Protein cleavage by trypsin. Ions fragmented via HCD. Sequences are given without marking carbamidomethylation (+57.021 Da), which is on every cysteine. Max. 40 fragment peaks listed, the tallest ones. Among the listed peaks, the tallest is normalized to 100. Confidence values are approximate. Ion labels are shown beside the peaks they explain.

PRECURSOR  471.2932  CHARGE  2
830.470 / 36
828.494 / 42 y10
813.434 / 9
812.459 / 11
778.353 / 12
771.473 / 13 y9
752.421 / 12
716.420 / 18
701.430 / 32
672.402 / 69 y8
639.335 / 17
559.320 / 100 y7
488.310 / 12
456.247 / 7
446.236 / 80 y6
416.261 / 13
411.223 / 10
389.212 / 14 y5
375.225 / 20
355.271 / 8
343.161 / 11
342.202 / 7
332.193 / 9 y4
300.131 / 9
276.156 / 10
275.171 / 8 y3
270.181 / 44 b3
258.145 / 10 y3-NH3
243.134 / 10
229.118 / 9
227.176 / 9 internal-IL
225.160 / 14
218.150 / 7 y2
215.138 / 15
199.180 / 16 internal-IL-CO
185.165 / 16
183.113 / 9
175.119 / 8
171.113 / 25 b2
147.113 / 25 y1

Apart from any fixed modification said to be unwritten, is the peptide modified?
No, there is none to report.

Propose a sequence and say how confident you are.
#1 IGVILGGGGAK	99%

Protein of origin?
Alpha/beta hydrolase (B9G79_17315, A0A1Z3NDP6, Bdellovibrio bacteriovorus), residues 70 to 80.